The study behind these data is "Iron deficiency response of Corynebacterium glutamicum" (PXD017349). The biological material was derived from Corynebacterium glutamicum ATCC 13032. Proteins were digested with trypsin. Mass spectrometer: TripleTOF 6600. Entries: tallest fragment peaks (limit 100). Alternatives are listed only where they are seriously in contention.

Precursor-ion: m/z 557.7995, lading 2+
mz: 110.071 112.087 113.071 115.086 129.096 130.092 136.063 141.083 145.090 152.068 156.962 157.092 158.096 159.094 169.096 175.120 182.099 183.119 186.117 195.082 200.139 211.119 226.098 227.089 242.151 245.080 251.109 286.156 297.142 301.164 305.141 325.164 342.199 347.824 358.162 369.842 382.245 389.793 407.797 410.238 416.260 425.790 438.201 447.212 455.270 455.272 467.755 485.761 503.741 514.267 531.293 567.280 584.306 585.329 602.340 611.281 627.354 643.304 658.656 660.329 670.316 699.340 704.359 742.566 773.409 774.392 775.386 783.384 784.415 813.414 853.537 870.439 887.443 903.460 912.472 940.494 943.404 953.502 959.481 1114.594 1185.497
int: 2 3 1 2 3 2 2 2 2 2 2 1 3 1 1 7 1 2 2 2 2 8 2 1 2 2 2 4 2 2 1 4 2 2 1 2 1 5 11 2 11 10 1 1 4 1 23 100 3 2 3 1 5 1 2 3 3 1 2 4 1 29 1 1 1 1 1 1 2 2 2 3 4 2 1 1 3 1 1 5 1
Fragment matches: 175.12 = y1; 416.26 = y3; 531.29 = y4; 660.33 = y5; 773.41 = y6; 887.44 = y7; 455.27 = b4; 584.31 = b5; 699.34 = b6; 940.49 = b8; 286.16 = y2-NH3; 514.27 = y4-NH3; 643.30 = y5-NH3; 870.44 = y7-NH3; 211.12 = b2-NH3; 325.16 = b3-NH3; 567.28 = b5-NH3; 1114.59 = p; 358.16 = int(IED); 112.09 = R-NH3 immonium
Possible sequences: {"ARNIEDIQR": 0.99}
Chemical formula: C45H79N17O16; Calculated mass: 1113.5891 Da; Precursor error: -4.1 ppm; Backbone bonds with an ion: 6 of 8; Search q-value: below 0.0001; Protein's organism: Corynebacterium glutamicum; Neutral mass: 1113.584 Da; Order not shown by the fragments: A1-R2, I7-Q8